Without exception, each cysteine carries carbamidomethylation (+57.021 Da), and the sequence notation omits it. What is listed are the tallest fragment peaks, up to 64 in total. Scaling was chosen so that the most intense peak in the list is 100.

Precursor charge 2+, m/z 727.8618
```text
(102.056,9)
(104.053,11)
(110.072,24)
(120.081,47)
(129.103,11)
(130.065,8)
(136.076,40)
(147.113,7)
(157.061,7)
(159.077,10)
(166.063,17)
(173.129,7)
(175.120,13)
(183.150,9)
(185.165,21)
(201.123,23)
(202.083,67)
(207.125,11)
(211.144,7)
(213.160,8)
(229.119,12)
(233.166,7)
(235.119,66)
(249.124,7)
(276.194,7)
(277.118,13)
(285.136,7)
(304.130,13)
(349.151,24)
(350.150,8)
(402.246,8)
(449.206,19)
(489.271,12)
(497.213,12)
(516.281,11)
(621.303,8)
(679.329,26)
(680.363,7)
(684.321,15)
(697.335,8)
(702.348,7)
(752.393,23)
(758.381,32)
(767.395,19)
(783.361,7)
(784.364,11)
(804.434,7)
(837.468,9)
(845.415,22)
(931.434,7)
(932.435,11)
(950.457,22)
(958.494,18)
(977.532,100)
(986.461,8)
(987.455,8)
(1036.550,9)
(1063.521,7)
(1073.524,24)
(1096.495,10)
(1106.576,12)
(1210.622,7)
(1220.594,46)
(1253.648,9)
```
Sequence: PHFDLSPGSDQVR (confidence 0.90)
Elemental formula: C63H95N19O21; Matched intensity: 33%; Bonds covered: 8 of 12; Neutral mass: 1453.709 Da; Cleavage: one end was not made by the enzyme
Peak identities: 110.072 = imm H, 120.081 = imm F, 175.120 = y1, 207.125 = a2, 235.119 = b2, 402.246 = y3, 497.213 = b4, 679.329 = y12²⁺, 697.335 = b6, 758.381 = y7, 845.415 = y8, 958.494 = y9, 1073.524 = y10, 1220.594 = y11

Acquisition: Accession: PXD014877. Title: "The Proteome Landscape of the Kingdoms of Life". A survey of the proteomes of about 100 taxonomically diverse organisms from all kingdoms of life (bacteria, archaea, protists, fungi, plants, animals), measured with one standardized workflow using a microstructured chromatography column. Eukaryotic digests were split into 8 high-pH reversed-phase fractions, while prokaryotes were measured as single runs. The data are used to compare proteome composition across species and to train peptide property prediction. Experimental condition: organism: Gallus gallus; fraction: high-pH fraction 7. Proteins were cut into peptides with trypsin. Instrument and fragmentation method: Q Exactive, HCD.